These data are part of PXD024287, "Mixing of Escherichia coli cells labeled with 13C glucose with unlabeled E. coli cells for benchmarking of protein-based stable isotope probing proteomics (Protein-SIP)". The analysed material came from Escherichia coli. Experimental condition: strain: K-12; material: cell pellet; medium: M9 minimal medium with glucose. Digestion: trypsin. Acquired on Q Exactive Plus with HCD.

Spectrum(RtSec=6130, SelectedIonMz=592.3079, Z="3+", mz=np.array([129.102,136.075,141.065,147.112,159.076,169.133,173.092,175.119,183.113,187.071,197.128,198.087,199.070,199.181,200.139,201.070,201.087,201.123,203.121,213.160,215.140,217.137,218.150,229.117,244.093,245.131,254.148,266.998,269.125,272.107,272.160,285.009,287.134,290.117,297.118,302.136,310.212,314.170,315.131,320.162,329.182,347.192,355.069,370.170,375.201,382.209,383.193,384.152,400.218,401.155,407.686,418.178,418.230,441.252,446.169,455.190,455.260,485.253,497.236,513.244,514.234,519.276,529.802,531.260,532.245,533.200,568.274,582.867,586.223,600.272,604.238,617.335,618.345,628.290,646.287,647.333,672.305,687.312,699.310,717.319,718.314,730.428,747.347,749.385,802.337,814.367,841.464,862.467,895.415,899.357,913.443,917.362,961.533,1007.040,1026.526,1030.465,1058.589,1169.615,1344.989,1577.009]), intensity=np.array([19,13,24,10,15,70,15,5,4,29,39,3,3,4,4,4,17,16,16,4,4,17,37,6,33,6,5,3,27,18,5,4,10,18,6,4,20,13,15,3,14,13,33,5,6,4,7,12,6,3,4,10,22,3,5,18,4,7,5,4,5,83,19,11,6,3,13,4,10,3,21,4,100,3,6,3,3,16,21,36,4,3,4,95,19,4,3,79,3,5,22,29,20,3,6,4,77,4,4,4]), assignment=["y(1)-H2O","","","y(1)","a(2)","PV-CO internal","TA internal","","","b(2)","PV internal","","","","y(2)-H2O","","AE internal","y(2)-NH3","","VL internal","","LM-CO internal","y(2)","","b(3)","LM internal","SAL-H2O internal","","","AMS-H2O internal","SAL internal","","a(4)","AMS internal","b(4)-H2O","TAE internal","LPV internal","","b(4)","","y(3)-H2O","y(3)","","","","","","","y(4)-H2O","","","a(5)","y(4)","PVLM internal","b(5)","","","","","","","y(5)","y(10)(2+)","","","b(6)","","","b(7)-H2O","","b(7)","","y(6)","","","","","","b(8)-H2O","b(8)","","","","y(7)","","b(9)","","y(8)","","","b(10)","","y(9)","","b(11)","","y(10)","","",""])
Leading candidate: ADGAMSALPVLMVTAEAK
Confidence: confident
PTMs: none
Bond coverage: 16 of 17
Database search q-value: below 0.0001
From protein: Chemotaxis protein CheY (cheY, P0AE68)